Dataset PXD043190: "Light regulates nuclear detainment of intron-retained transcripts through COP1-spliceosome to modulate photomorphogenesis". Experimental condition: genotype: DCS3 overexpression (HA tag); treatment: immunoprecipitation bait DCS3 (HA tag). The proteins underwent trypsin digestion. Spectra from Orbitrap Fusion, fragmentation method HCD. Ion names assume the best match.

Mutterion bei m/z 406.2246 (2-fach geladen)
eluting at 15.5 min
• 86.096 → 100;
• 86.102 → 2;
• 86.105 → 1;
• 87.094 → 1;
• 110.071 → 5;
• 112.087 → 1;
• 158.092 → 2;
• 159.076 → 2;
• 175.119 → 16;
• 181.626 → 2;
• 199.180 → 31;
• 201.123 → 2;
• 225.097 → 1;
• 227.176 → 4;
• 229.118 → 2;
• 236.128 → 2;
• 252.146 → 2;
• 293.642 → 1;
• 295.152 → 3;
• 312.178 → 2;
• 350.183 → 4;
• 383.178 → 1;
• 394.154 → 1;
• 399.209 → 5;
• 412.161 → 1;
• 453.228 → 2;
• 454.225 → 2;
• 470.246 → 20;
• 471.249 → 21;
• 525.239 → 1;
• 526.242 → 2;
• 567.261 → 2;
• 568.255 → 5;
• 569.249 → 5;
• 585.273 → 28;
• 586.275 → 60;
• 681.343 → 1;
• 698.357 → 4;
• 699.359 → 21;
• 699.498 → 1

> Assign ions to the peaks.
m/z 175.119: y1 +R
m/z 312.178: y2 +H
m/z 399.209: y3 +S
m/z 470.246: y4 +A
m/z 585.273: y5 +D
m/z 698.357: y6 +L
m/z 227.176: b2 +LL
m/z 158.092: y1-17
m/z 295.152: y2-17
m/z 567.261: y5-18
m/z 199.180: a2
m/z 159.076: int AS
m/z 201.123: int LD-28
m/z 225.097: int SH
m/z 229.118: int LD
m/z 86.096: imm(L/I)
m/z 110.071: imm(H)
m/z 112.087: imm(R-17)

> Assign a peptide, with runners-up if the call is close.
LLDASHR 0.99

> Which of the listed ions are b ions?
b2.

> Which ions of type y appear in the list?
y1, y2, y3, y4, y5 and y6.

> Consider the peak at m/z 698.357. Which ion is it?
m/z 698.357 is due to y6, that is, the last 6 residues (LDASHR), charge 1+.